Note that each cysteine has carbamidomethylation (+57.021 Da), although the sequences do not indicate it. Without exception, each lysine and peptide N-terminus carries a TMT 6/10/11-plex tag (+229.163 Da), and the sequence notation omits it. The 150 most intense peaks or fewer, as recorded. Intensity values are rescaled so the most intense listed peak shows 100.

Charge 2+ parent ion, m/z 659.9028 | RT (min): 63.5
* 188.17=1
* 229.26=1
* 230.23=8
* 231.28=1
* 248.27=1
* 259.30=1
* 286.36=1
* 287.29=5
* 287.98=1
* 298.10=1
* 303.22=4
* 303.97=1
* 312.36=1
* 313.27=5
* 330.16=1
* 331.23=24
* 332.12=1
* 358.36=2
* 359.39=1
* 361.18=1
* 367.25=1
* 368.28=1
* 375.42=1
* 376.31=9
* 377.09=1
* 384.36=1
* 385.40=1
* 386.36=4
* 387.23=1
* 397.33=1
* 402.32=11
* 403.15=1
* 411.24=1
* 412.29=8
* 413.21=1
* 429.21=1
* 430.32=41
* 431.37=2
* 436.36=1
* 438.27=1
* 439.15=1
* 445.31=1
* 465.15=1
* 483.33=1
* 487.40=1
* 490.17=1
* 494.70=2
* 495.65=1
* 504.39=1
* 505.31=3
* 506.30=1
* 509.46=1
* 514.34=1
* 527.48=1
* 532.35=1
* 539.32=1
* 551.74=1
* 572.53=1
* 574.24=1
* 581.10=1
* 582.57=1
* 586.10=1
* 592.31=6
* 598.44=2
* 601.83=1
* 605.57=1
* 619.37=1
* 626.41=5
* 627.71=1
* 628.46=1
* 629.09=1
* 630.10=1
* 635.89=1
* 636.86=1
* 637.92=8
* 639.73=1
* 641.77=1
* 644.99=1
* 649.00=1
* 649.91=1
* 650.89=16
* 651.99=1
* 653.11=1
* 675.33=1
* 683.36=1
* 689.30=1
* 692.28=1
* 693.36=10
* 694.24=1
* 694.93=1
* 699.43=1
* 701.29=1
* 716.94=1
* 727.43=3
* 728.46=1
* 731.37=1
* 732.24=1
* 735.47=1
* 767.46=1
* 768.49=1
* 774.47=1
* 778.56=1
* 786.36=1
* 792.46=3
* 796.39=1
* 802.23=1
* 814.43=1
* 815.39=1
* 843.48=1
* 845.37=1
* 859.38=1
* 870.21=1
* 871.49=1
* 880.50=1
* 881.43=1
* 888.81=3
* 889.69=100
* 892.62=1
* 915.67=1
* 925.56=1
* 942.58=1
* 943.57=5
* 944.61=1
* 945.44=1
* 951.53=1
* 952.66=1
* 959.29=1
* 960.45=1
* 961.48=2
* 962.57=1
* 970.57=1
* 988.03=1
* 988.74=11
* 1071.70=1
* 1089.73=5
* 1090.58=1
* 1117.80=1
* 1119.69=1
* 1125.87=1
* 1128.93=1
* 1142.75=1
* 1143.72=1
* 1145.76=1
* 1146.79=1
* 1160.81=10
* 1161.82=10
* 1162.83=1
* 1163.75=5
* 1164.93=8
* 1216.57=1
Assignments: a1 at 303.22, b1 at 331.23, y1 at 376.31, a2 at 402.32, b2-H2O at 412.29, b2-H2O+i at 413.21, b2 at 430.32, b2+i at 431.37, y2 at 505.31, y2+i at 506.30, y3 at 592.31, b4 at 626.41, precursor-H2O²⁺ at 650.89, y4 at 693.36, y4+i at 694.24, b5 at 727.43, b5+i at 728.46, y5 at 792.46, y6 at 889.69, b7 at 943.57, b7+i at 944.61, y7 at 988.74
Rank 1: TVPVTSEK
Match confidence: 0.99
Modifications: only the fixed ones; Monoisotopic mass: 1317.7910 Da; Precursor error: +0.1 ppm; Matched intensity: 67%; Bond coverage: 7 of 7; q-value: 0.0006; Species: Paratrimastix pyriformis

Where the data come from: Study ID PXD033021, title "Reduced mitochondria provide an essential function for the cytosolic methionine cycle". This one is from Paratrimastix pyriformis. Sample details: material: cells; tmt channels: differential centrifugation subcellular fractions (LOPIT). Proteins were proteolysed with trypsin. Instrument: Orbitrap Fusion, CID. Expect fragment mass errors of up to 0.5 m/z.